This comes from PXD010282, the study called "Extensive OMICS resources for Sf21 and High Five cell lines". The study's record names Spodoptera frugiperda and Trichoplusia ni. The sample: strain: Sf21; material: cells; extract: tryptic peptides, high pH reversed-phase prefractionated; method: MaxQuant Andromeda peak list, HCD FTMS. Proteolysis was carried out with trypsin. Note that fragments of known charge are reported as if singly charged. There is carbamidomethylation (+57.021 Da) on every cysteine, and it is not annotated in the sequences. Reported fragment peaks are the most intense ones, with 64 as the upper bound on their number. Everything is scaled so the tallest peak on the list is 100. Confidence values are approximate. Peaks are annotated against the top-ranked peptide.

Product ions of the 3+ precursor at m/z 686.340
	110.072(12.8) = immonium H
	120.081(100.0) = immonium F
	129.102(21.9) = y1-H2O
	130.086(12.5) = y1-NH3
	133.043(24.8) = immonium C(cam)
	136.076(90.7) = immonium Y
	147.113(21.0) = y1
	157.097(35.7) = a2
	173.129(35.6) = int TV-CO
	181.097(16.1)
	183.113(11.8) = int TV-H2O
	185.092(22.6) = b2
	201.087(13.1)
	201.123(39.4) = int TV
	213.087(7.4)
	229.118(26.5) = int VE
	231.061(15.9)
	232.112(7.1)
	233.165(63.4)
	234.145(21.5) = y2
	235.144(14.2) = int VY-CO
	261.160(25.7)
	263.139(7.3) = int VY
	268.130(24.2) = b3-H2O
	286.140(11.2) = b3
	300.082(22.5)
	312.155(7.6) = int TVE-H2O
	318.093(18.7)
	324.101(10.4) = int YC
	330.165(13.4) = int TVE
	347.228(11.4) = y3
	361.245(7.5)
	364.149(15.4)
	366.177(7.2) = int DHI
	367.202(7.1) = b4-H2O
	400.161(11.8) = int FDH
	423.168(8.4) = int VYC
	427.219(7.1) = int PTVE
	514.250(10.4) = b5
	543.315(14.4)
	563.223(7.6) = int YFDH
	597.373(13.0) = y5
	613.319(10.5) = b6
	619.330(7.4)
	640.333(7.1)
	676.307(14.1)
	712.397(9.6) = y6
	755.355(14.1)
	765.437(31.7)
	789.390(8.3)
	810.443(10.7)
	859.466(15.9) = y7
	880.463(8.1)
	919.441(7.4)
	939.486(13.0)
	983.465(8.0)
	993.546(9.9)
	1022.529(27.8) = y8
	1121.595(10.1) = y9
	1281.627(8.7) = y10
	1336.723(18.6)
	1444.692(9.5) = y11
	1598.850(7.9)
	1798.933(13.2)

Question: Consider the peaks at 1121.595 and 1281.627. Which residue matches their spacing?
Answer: The residue matching the gap of 160.032 is cysteine (C) with carbamidomethylation, residue mass 160.031.

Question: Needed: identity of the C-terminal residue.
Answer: Residue: lysine (K).

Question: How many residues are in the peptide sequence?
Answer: The peptide is 17 residues long.

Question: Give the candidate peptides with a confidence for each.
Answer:
1. SPTVEVYCVYFDHIISK (prob. 99%)

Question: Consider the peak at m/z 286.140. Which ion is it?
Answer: Assignment for m/z 286.140: b3, i.e. the first 3 residues (SPT), charge 1+.